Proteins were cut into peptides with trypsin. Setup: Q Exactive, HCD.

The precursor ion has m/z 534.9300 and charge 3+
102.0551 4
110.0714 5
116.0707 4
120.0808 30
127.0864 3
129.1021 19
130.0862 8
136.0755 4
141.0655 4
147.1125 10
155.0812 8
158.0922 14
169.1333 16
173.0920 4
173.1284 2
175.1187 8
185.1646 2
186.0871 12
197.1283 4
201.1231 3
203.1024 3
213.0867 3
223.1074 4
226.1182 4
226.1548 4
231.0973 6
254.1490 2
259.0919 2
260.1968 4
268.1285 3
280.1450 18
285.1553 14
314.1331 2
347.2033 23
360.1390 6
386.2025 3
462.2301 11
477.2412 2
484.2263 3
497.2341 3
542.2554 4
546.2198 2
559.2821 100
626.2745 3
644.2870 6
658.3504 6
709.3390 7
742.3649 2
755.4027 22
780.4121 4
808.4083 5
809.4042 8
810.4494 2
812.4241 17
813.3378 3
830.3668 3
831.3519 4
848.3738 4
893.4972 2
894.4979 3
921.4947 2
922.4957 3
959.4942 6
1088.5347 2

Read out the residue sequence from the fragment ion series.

In neutral form, the 3+ precursor at m/z 534.9300 has a mass of 1601.768 Da.

y series, read from the C-terminus, beginning at water plus a proton (19.018):
y1 175.1187: +156.1009 = R
y3 347.2033: +172.0846 = tentatively A + T, order unknown
y4 462.2301: +115.0268 = D
y5 559.2821: +97.0520 = P
y6 658.3504: +99.0683 = V
y7 755.4027: +97.0523 = P
y8 812.4241: +57.0214 = G
y9 959.4942: +147.0701 = F
y10 1088.5347: +129.0405 = E
From the end of the y ladder to the whole peptide (MH+): 514.24 = a gap, left open

The b series is read from the N-terminus and starts from a proton (1.007):
b2 186.0871: +185.0798 = tentatively A + N, or G + Q, order unknown
b3 285.1553: +99.0682 = V
b4 386.2025: +101.0472 = T
b6 644.2870: +258.0845 = perhaps E + E
b8 848.3738: +204.0868 = tentatively F + G, order unknown

The complement of y 1088.5347 lies 129.05 from b 386.2025: perhaps E

These singly charged ions give only part of the sequence: <gap 185.0798>VT<gap 129.05>EFGPVPD<gap 172.0846>R.

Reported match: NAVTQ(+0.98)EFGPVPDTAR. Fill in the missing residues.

185.0798 = NA (calculated 185.080)
129.05 = Q(+0.98) (calculated 129.043)
172.0846 = TA (calculated 172.085)
The whole peptide comes to 1601.769 Da, against 1601.768 measured.

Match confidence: 0.99
Fragment ions: 102.0551 -> immonium E, 120.0808 -> immonium F, 127.0864 -> int(GP-28), 155.0812 -> int(GP), 158.0922 -> a2, 169.1333 -> int(PV-28), 173.0920 -> int(TA), 173.1284 -> int(VT-28), 175.1187 -> y1, 186.0871 -> b2, 197.1283 -> int(PV), 201.1231 -> int(VT), 203.1024 -> int(TQ(+0.98)-28), 213.0867 -> int(PD), 223.1074 -> y4-17^2, 231.0973 -> int(TQ(+0.98)), 254.1490 -> int(GPV), 259.0919 -> int(Q(+0.98)E), 268.1285 -> b3-17, 280.1450 -> y5^2, 285.1553 -> b3, 314.1331 -> int(PDT), 347.2033 -> y3, 360.1390 -> int(TQ(+0.98)E), 386.2025 -> b4, 462.2301 -> y4, 497.2341 -> b5-18, 542.2554 -> y5-17, 559.2821 -> y5, 626.2745 -> b6-18, 644.2870 -> b6, 658.3504 -> y6, 755.4027 -> y7, 812.4241 -> y8, 830.3668 -> b8-18, 831.3519 -> b8-17, 848.3738 -> b8, 959.4942 -> y9, 1088.5347 -> y10